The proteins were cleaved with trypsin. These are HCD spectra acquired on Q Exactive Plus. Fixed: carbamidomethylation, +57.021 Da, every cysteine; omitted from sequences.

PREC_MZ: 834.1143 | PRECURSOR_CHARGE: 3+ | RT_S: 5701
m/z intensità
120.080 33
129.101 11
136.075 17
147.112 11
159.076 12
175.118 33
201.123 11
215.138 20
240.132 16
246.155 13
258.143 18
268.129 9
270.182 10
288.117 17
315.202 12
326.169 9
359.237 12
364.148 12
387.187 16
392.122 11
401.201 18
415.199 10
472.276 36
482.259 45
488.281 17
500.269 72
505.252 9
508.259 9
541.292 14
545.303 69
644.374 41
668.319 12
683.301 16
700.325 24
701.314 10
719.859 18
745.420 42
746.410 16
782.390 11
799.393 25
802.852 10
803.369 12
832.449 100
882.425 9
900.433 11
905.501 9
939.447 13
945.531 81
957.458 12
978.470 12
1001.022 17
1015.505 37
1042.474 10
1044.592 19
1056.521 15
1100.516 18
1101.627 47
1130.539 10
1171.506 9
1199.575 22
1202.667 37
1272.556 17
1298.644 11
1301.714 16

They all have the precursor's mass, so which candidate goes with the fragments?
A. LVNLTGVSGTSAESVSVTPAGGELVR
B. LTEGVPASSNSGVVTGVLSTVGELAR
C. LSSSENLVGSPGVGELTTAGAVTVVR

Select B (LTEGVPASSNSGVVTGVLSTVGELAR).

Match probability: 0.99
Peaks accounted for: 175.118 (y1 +R), 246.155 (y2 +A), 359.237 (y3 +L), 488.281 (y4 +E), 545.303 (y5 +G), 644.374 (y6 +V), 745.420 (y7 +T), 832.449 (y8 +S), 945.531 (y9 +L), 1044.592 (y10 +V), 1101.627 (y11 +G), 1202.667 (y12 +T), 1001.022 (y21^2), 215.138 (b2 +LT), 401.201 (b4 +EG), 500.269 (b5 +V), 1100.516 (b12), 1199.575 (b13 +V), 1298.644 (b14 +V), 326.169 (b3-H2O), 482.259 (b5-H2O), 939.447 (b10-NH3), 472.276 (a5), 159.076 (internal-AS), 201.123 (internal-VT), 240.132 (internal-VTG-H2O), 258.143 (internal-VTG), 270.182 (internal-GVL), 288.117 (internal-TEG), 387.187 (internal-TEGV)